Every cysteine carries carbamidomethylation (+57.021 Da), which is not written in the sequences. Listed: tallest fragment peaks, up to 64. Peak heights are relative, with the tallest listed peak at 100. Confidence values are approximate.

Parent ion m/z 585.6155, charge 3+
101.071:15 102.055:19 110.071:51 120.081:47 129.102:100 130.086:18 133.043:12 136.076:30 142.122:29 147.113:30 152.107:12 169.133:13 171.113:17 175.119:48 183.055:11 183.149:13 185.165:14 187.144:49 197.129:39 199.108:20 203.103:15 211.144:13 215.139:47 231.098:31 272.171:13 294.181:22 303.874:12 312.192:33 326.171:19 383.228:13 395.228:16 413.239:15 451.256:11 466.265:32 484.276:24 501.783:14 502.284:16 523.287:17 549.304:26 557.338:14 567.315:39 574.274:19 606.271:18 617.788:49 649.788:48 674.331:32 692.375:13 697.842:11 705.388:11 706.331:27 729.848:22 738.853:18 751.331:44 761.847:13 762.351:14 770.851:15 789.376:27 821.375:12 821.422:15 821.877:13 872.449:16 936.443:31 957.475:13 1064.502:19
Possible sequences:
* LTELSM[+15.9949]QDEELM[+15.9949]KR (0.99)
Modifications: oxidation on M6 and oxidation on M12; Chemical formula: C71H123N19O28S2; Calculated monoisotopic mass: 1753.8226 Da; Explained intensity: 42%; Cleavages seen: 10 of 13; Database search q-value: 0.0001; Neutral mass: 1753.825 Da
Peaks accounted for:
175.119 → y1 +R
692.375 → y5
821.422 → y6 +E
936.443 → y7 +D
1064.502 → y8 +Q
606.271 → y9(2+) +M[+15.9949]
649.788 → y10(2+) +S
706.331 → y11(2+) +L
770.851 → y12(2+) +E
821.375 → y13(2+) +T
215.139 → b2 +LT
872.449 → y7-CH4SO
574.274 → y9-CH4SO(2+)
617.788 → y10-CH4SO(2+)
674.331 → y11-CH4SO(2+)
738.853 → y12-CH4SO(2+)
761.847 → y12-H2O(2+)
789.376 → y13-CH4SO(2+)
197.129 → b2-H2O
326.171 → b3-H2O
187.144 → a2
101.071 → imm Q
102.055 → imm E
762.351 → y12-H2O(2+)+i
821.877 → y13(2+)+i

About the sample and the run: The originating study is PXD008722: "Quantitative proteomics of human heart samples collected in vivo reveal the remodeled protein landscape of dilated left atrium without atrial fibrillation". This one is from Homo sapiens. Experimental condition: material: right atrium biopsy; clinical group: mitral valve regurgitation; fraction: 2. The digest was prepared with trypsin. Instrument and fragmentation method: Q Exactive, HCD.